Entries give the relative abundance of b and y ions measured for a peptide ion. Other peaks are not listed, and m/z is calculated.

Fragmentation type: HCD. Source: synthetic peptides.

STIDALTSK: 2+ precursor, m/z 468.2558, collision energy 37
147.113	30	y_1
189.087	47	b_2
234.145	55	y_2
302.171	2	b_3
335.193	83	y_3
417.198	2	b_4
448.277	22	y_4
488.235	3	b_5
519.314	46	y_5
634.341	100	y_6
747.425	42	y_7
848.472	2	y_8

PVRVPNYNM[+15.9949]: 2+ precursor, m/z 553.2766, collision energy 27
166.053	100	y_1
197.128	13	b_2
280.096	77	y_2
332.200	10	b_6 2+
353.230	38	b_3
413.732	21	b_7 2+
443.159	20	y_3
452.298	76	b_4
470.754	46	b_8 2+
504.750	3	y_8 2+
549.351	10	b_5
557.202	5	y_4
654.255	45	y_5
663.394	69	b_6
753.324	11	y_6
826.457	83	b_7
909.425	25	y_7
940.500	79	b_8
1008.493	9	y_8

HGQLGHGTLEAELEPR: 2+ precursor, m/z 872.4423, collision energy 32
175.119	14	y_1
195.088	36	b_2
272.172	100	y_2
323.146	32	b_3
436.230	27	b_4
493.252	27	b_5
514.298	14	y_4
615.797	9	b_12 2+
626.320	9	y_11 2+
630.311	23	b_6
687.332	9	b_7
711.373	9	y_13 2+
714.378	23	y_6
788.380	5	b_8
803.913	41	y_15 2+
843.421	14	y_7
956.505	14	y_8
1030.506	9	b_10
1057.552	14	y_9
1114.574	73	y_10
1230.586	14	b_12
1251.633	36	y_11
1308.654	68	y_12
1421.738	27	y_13
1472.713	27	b_14
1549.797	9	y_14
1606.818	5	y_15

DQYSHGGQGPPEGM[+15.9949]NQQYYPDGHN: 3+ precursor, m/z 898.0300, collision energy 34
133.061	9	y_1
244.093	19	b_2
270.120	18	y_2
327.141	23	y_3
442.168	8	y_4
465.689	4	b_9 2+
494.188	3	b_4
497.207	2	y_8 2+
514.215	5	b_10 2+
539.221	100	y_5
618.257	2	y_10 2+
627.263	2	b_12 2+
631.247	7	b_5
655.773	2	b_13 2+
688.269	8	b_6
702.284	37	y_6
745.290	9	b_7
833.334	3	y_14 2+
850.342	6	b_16 2+
865.348	14	y_7
873.349	21	b_8
881.860	3	y_15 2+
930.370	37	b_9
993.406	4	y_8
1027.423	5	b_10
1253.518	5	b_12

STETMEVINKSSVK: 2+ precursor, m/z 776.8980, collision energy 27
147.113	64	y_1
189.087	22	b_2
246.181	15	y_2
419.177	22	b_4
420.245	27	y_4
548.340	21	y_5
618.337	41	y_11 2+
662.383	49	y_6
679.260	21	b_6
682.858	74	y_12 2+
733.382	19	y_13 2+
775.467	68	y_7
778.329	38	b_7
874.536	77	y_8
1003.578	100	y_9
1134.619	60	y_10
1220.583	14	b_11
1364.709	17	y_12

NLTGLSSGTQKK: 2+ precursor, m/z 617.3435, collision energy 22
147.113	10	y_1
228.134	60	b_2
275.208	5	y_2
329.182	18	b_3
386.203	8	b_4
453.256	3	y_9 2+
499.287	13	b_5
503.780	100	y_10 2+
560.322	17	y_11 2+
561.336	4	y_5
586.320	8	b_6
648.367	18	y_6
735.400	48	y_7
848.484	12	y_8
905.505	60	y_9
1006.553	89	y_10
1087.574	5	b_11

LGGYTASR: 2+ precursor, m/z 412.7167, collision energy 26
171.113	25	b_2
175.119	3	y_1
228.134	10	b_3
262.151	3	y_2
299.153	1	y_5 2+
333.188	10	y_3
391.198	3	b_4
434.236	38	y_4
597.299	10	y_5
654.321	52	y_6
711.342	100	y_7